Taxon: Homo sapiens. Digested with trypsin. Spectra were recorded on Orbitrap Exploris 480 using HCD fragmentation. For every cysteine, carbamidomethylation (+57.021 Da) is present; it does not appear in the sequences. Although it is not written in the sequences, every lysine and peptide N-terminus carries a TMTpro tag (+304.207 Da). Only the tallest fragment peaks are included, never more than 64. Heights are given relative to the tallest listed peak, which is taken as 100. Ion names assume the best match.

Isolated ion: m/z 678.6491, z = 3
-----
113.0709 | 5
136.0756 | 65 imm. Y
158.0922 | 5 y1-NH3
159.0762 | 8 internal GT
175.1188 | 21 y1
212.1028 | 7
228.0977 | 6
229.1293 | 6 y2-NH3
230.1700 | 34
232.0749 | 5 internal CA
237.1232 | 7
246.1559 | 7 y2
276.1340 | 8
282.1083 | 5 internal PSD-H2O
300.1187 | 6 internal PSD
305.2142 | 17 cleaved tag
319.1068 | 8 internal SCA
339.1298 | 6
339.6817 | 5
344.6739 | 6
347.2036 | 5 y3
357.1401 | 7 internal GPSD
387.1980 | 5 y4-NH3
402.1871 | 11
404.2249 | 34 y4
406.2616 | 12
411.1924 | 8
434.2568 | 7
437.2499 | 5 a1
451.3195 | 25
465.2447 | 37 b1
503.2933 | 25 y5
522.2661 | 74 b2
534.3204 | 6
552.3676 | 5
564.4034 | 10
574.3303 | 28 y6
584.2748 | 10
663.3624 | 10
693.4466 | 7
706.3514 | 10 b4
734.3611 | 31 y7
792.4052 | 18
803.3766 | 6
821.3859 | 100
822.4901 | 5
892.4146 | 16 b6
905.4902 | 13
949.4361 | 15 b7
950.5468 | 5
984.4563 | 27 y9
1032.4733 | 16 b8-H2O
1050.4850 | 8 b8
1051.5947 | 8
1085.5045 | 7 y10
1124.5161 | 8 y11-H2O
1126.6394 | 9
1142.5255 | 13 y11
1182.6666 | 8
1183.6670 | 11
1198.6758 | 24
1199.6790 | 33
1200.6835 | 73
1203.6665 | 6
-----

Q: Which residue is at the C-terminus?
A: Arginine, written R.

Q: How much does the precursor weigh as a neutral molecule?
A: 2032.925 Da, the result of (m/z minus 1.00728) times 3.

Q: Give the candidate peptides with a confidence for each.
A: CGPSDAGTYSCAVGTAR - 99%